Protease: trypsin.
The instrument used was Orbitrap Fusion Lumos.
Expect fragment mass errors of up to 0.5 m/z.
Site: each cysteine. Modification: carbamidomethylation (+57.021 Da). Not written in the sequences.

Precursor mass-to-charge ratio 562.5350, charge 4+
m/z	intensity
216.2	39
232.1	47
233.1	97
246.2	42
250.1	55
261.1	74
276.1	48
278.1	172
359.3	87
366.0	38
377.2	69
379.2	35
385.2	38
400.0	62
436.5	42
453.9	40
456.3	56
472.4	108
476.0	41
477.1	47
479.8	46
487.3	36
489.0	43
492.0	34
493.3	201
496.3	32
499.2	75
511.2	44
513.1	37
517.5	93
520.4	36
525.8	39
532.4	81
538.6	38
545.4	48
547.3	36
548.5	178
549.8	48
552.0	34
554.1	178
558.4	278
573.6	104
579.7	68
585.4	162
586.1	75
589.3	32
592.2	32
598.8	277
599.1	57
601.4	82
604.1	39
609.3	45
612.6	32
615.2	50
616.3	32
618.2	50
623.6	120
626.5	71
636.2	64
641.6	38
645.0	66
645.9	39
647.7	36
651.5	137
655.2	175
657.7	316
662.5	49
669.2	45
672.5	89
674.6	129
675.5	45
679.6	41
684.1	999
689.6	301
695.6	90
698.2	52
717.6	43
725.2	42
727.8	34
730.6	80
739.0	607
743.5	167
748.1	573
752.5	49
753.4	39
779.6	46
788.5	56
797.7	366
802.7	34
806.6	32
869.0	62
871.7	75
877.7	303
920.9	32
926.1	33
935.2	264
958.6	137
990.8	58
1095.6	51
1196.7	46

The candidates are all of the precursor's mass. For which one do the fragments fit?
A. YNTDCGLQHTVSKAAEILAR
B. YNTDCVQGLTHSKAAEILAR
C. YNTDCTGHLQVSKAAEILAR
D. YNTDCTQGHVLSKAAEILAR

Answer: B, YNTDCVQGLTHSKAAEILAR. Match counts for b and y ions: 29 for A, 38 for B, 26 for C and 27 for D.

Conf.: almost certain
Peak labels: 246.2 is y2; 278.1 is b2; 359.3 is y3; 379.2 is b3; 472.4 is y4; 532.4 is y15+++; 548.5 is y10++; 558.4 is prec-H2O++++; 585.4 is y16+++; 598.8 is y11++; 601.4 is y5; 655.2 is y12++ or y6-NH3; 657.7 is y18+++; 672.5 is y6; 684.1 is y13++; 695.6 is y19+++; 739.0 is y14-H2O++; 743.5 is y7; 748.1 is y14++; 797.7 is y15++; 871.7 is y8; 877.7 is y16++; 935.2 is y17++; 958.6 is y9; 1095.6 is y10; 1196.7 is y11